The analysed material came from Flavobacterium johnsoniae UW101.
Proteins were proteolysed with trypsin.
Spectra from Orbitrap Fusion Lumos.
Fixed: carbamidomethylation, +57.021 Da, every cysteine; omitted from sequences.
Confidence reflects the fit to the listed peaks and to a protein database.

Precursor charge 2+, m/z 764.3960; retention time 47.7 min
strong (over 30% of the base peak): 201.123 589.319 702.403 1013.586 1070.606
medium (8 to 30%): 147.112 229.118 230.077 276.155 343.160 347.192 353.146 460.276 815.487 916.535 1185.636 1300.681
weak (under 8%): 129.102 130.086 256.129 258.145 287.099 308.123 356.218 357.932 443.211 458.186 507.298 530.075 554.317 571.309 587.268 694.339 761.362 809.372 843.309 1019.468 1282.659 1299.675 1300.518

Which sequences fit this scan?
DLNDGPTLIELAEK
Conf.: 0.99
Not ruled out: none found

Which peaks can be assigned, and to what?
a(2) 201.123
y(10) 1070.606
y(9) 1013.586
y(5) 589.319
y(6) 702.403
b(2) 229.118
internal ND 230.077
y(11) 1185.636
y(3) 347.192
y(4) 460.276
y(2) 276.155
y(7) 815.487
y(1) 147.112
y(8) 916.535
b(3) 343.160
y(12) 13C 1300.681
y(12) 1299.675
y(1)-H2O 129.102
y(5)-H2O 571.309
y(2)-H2O 258.145
y(12)-NH3 1282.659
internal PTLIE 554.317
y(9)^2 507.298
internal NDG 287.099
internal LIE 356.218
b(8)-NH3 809.372
internal ELAE 443.211
y(1)-NH3 130.086
internal GPT 256.129
b(4) 458.186

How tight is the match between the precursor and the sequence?
Computed m/z 764.3987, giving -3.5 ppm error.

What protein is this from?
DSBA oxidoreductase (Fjoh_2718, A5FGC4), residues 130 to 143.

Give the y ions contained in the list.
y1, y2, y3, y4, y5, y6, y7, y8, y9, y10, y11 and y12.

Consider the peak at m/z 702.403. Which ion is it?
The signal at m/z 702.403 corresponds to y(6), namely the last 6 residues (IELAEK), charge 1+.